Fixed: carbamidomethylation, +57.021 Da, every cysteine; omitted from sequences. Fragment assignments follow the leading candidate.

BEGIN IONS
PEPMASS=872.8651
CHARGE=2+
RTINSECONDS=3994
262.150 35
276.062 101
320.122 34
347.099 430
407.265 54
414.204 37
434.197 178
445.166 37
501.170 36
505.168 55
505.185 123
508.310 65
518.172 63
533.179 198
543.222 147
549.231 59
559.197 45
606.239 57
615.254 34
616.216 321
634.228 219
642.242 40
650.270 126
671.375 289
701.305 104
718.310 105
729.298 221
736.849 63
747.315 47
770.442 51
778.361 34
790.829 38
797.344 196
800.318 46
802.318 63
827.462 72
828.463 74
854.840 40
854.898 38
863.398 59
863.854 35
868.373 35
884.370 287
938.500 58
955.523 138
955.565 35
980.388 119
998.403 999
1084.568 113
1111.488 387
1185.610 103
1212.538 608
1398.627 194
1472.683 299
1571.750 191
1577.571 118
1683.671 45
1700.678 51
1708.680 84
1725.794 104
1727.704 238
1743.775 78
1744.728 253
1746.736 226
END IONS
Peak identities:
262.150: y2
434.197: y4
549.231: y5
650.270: y6
797.344: y7
884.370: y8
998.403: y9
1111.488: y10
1212.538: y11
1398.627: y12
276.062: b2
347.099: b3
533.179: b4
634.228: b5
747.315: b6
980.388: y9-H2O
616.216: b5-H2O
729.298: b6-H2O
505.185: a4
863.854: prec-H2O^2
Top hit: CDAWTINSFTDGDSR (prob. 0.99)
Modified residues: only the fixed ones
Molecular formula: C72H105N21O28S
Theoretical neutral mass: 1743.7159 Da
Error: -0.1 ppm
Share of listed intensity explained: 55%
Bond coverage: 11 of 14
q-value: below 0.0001
Stretches of unproven order: C1-D2, G12-D13, S14-R15

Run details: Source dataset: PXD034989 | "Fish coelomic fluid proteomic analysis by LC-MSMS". Proteolysis: trypsin. The instrument was timsTOF Pro.